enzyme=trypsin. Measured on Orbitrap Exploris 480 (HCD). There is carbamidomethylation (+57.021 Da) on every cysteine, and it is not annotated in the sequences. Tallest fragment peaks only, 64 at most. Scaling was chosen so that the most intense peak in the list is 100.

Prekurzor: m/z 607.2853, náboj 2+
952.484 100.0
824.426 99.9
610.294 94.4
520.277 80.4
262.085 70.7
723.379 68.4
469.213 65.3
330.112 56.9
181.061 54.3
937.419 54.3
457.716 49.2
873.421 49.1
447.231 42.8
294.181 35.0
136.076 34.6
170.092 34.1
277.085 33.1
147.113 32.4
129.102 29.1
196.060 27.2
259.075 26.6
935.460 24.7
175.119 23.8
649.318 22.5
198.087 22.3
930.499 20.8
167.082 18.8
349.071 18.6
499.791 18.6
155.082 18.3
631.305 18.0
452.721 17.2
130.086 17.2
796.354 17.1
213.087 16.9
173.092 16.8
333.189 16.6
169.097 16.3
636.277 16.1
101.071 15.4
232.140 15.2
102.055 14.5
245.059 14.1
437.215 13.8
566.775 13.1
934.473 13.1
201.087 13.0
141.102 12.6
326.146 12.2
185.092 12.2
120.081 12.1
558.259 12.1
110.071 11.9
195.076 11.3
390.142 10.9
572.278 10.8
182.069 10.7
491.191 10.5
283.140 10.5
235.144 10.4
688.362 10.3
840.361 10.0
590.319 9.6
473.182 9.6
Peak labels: 175.119 (y1 +R) | 232.140 (y2 +G) | 333.189 (y3 +T) | 447.231 (y4 +N) | 610.294 (y5 +Y) | 723.379 (y6 +L) | 824.426 (y7 +T) | 952.484 (y8 +Q) | 262.085 (b2 +NM[Oxidation]) | 390.142 (b3 +Q) | 491.191 (b4 +T) | 934.473 (y8-H2O) | 935.460 (y8-NH3) | 198.087 (b2-CH4SO) | 245.059 (b2-NH3) | 326.146 (b3-CH4SO) | 473.182 (b4-H2O) | 101.071 (immonium Q) | 136.076 (immonium Y)
Proposed peptides:
  NM[Oxidation]QTLYNTGR: 99%
Modifications: oxidation on M2; Chemical formula: C49H80N16O18S; Monoisotopic mass: 1212.5557 Da; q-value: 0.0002; Precursor neutral mass: 1212.556 Da; Order not shown by the fragments: N1-M2